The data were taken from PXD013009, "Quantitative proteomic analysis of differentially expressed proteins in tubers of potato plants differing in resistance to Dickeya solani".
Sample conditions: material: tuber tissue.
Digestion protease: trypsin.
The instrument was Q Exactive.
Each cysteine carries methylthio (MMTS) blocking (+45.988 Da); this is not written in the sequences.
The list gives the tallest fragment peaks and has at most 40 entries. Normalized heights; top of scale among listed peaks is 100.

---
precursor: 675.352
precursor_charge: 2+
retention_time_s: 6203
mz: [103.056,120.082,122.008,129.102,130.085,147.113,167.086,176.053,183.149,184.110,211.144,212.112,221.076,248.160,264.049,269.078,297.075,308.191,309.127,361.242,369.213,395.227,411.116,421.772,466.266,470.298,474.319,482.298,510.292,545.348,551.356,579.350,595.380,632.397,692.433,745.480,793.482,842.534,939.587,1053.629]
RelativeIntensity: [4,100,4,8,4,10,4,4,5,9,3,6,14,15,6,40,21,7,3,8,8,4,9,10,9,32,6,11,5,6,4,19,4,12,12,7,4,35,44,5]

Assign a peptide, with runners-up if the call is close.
{"FCNPPLSAIITK": 0.99}

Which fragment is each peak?
120.082 is imm F | 129.102 is y1-H2O | 130.085 is y1-NH3 | 147.113 is y1 | 183.149 is PL-CO internal | 211.144 is PL internal | 248.160 is y2 | 264.049 is CN internal | 269.078 is a2 | 297.075 is b2 | 308.191 is y6-NH3^2 | 361.242 is y3 | 369.213 is PLSA internal | 395.227 is PPLS internal | 411.116 is b3 | 421.772 is y8^2 | 466.266 is PPLSA internal | 470.298 is y9^2 | 482.298 is PLSAI internal | 579.350 is PPLSAI internal | 595.380 is PLSAII internal | 632.397 is y6 | 745.480 is y7 | 842.534 is y8 | 939.587 is y9 | 1053.629 is y10

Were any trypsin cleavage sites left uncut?
None present.

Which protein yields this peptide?
Alpha-1,4 glucan phosphorylase L-1 isozyme, chloroplastic/amyloplastic (P04045), residues 621 to 632 (shared; other genes: 2).